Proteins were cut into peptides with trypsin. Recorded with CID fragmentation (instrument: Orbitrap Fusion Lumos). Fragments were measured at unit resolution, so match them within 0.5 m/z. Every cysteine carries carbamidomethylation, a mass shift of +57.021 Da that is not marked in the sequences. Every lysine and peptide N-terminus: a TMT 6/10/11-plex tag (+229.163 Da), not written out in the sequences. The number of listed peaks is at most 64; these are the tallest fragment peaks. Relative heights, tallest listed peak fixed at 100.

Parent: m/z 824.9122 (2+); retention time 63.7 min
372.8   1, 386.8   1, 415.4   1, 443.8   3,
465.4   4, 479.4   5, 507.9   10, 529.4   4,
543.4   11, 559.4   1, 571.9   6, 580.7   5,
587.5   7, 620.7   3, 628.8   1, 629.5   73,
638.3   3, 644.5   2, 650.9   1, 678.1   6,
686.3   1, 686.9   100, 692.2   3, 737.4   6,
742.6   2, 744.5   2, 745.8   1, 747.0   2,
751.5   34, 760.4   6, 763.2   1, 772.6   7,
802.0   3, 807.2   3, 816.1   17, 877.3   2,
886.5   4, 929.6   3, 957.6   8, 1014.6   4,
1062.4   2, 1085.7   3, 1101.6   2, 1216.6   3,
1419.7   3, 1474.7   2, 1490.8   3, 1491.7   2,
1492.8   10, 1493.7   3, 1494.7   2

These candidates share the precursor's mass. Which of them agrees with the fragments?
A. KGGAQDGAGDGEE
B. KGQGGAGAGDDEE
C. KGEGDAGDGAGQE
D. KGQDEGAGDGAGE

Candidate B: KGQGGAGAGDDEE.

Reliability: 99%
Peak assignments: 692.2 is y7, 1062.4 is y12, 587.5 is b1 +K, 644.5 is b2 +G, 772.6 is b3 +Q, 886.5 is b5 +GG, 957.6 is b6 +A, 479.4 is b6^2, 1014.6 is b7 +G, 507.9 is b7^2, 1085.7 is b8 +A, 543.4 is b8^2, 571.9 is b9^2 +G, 629.5 is b10^2 +D, 686.9 is b11^2 +D, 751.5 is b12^2 +E, 559.4 is a1, 744.5 is a3, 929.6 is a6, 816.1 is p-H2O^2